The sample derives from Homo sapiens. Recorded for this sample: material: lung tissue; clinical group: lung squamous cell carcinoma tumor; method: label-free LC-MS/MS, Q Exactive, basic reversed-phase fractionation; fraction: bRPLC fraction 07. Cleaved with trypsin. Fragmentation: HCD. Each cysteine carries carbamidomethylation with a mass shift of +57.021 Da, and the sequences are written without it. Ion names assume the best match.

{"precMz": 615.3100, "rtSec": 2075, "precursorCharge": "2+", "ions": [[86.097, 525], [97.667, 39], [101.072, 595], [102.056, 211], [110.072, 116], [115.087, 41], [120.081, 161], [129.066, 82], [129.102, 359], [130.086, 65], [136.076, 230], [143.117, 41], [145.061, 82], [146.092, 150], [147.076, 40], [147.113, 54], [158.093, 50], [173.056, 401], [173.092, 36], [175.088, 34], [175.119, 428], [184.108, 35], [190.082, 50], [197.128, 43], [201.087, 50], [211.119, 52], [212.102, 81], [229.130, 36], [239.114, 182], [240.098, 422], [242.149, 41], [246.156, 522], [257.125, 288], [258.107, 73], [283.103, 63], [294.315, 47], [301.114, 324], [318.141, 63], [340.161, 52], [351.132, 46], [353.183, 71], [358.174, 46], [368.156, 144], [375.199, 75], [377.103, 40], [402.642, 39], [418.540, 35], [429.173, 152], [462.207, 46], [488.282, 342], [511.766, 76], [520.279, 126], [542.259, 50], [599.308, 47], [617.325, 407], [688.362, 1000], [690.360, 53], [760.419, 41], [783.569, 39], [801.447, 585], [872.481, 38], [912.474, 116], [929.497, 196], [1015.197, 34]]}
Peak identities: [(175.119, "y1 +R"), (246.156, "y2 +A"), (375.199, "y3 +E"), (488.282, "y4 +I"), (617.325, "y5 +E"), (688.362, "y6 +A"), (801.447, "y7 +L"), (929.497, "y8 +Q"), (173.056, "b1 +[Carbamyl]-E"), (301.114, "b2 +Q"), (429.173, "b3 +Q"), (542.259, "b4 +L"), (158.093, "y1-17"), (229.130, "y2-17"), (358.174, "y3-17"), (599.308, "y5-18"), (912.474, "y8-17"), (520.279, "y9-18^2+"), (283.103, "b2-18"), (145.061, "a1"), (173.092, "internal AE-28"), (201.087, "internal AE"), (242.149, "internal QL"), (257.125, "internal QQ"), (86.097, "imm(L/I)"), (101.072, "imm(Q)"), (102.056, "imm(E)")]
Candidate sequences:
#1 [Carbamyl]-EQQLAEIEAR (99%)
Mods: carbamylation on the N-terminus
Chemical formula: C50H84N16O20
Bonds covered: 9 of 9
Precursor neutral mass: 1228.605 Da
Stretches of unproven order: none